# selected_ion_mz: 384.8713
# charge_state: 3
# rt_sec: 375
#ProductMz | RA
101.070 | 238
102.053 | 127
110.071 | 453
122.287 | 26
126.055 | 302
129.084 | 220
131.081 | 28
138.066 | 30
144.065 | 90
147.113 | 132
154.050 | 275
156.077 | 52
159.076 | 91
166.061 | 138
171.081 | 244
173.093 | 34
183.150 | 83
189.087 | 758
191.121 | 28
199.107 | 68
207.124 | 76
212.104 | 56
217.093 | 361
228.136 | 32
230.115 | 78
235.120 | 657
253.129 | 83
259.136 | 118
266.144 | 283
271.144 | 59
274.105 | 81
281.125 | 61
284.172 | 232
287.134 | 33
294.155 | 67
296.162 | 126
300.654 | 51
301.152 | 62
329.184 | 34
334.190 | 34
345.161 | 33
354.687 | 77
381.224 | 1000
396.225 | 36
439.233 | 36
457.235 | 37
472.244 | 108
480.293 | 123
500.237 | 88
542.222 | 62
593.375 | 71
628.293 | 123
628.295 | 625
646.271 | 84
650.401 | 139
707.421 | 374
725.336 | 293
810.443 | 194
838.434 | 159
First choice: SEGATGGLVPHK
P(correct): 0.99
Molecular formula: C49H81N15O17; Cleavages seen: 8 of 11; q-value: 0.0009; Order not shown by the fragments: S1-G3, A4-T5
Fragment matches: y3 (381.22) | a2 (189.09) | immonium H (110.07) | y7 (707.42) | y2 (284.17) | y6 (650.40) | y1 (147.11) | y4 (480.29) | b3 (274.11) | int(GAT) (230.12) | y5 (593.38) | b7-H2O (542.22) | int(GAT-H2O) (212.10) | y8-NH3²⁺ (396.23) | int(TGGL) (329.18) | int(VPH) (334.19) | int(GATG) (287.13) | int(GGL) (228.14)

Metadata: Cleavage enzyme: trypsin.